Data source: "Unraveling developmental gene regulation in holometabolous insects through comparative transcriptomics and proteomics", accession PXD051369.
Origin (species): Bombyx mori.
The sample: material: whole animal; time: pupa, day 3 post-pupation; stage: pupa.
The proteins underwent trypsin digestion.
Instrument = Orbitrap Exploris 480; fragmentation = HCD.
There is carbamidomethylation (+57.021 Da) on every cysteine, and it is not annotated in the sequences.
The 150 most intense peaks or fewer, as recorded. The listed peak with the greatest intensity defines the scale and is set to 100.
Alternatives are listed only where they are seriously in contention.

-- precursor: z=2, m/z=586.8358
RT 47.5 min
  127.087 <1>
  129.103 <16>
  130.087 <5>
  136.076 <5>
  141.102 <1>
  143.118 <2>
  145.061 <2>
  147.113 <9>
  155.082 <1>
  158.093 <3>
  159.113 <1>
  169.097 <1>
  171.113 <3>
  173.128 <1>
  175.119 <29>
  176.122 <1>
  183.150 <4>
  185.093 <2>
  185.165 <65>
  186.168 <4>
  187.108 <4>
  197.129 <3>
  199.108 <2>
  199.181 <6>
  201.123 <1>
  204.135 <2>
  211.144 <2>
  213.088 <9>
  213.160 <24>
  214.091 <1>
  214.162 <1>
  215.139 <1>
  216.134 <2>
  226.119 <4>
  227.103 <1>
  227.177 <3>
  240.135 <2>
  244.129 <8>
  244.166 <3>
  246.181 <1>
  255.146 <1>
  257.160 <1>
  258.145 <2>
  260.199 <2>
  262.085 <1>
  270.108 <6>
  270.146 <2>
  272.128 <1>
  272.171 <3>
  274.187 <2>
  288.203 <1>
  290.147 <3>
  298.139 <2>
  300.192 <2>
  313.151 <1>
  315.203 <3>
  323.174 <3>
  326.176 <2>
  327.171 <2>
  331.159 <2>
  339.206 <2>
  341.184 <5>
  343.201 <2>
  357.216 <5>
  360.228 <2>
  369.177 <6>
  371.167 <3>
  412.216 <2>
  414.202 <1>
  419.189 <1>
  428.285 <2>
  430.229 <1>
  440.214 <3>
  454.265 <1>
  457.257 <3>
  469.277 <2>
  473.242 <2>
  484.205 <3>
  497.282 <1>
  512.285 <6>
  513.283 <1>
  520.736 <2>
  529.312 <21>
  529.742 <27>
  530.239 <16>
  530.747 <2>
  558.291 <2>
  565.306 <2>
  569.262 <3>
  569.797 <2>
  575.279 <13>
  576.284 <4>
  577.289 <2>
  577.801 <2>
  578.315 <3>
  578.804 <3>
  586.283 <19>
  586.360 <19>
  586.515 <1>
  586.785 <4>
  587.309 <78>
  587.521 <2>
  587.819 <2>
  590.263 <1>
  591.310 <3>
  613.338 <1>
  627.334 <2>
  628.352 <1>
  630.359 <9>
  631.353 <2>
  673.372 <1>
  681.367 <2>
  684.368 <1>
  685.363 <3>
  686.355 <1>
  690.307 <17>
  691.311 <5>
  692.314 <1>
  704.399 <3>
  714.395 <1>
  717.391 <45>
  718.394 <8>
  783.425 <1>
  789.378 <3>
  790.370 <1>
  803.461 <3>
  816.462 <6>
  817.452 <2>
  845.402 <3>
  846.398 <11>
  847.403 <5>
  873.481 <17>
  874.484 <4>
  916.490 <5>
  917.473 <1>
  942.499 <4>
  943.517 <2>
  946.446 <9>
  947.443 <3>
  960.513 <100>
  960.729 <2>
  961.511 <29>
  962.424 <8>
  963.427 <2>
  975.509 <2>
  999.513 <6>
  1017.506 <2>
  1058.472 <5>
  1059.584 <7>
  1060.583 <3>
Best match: IVSGVSTPGTVR
Reliability: almost certain
Formula: C50H89N15O17
Intensity explained: 47%
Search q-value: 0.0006
Source protein: Host cell factor Kelch-repeats domain-containing protein (101746972, A0A8R1WHD7)
Position in protein: 525-536
Taxon: Bombyx mori
Identified fragments: 175.119 -> y1 +R, 274.187 -> y2 +V, 529.312 -> y5 +PGT, 630.359 -> y6 +T, 717.391 -> y7 +S, 816.462 -> y8 +V, 873.481 -> y9 +G, 960.513 -> y10 +S, 1059.584 -> y11 +V, 213.160 -> b2 +IV, 300.192 -> b3 +S, 357.216 -> b4 +G, 158.093 -> y1-17, 257.160 -> y2-17, 512.285 -> y5-17, 613.338 -> y6-17, 942.499 -> y10-18, 339.206 -> b4-18, 185.165 -> a2, 127.087 -> int(PG-28), 145.061 -> int(SG), 155.082 -> int(PG), 159.113 -> int(VS-28), 169.097 -> int(VS-18), 171.113 -> int(TP-28), 173.128 -> int(TV-28), 187.108 -> int(VS), 199.108 -> int(TP), 201.123 -> int(TV), 226.119 -> int(VSG-18), 240.135 -> int(GTV-18), 244.129 -> int(VSG), 258.145 -> int(GTV), 176.122 -> y1+i, 186.168 -> a2+i, 214.162 -> b2+i, 718.394 -> y7+i, 874.484 -> y9+i, 961.511 -> y10+i, 1060.583 -> y11+i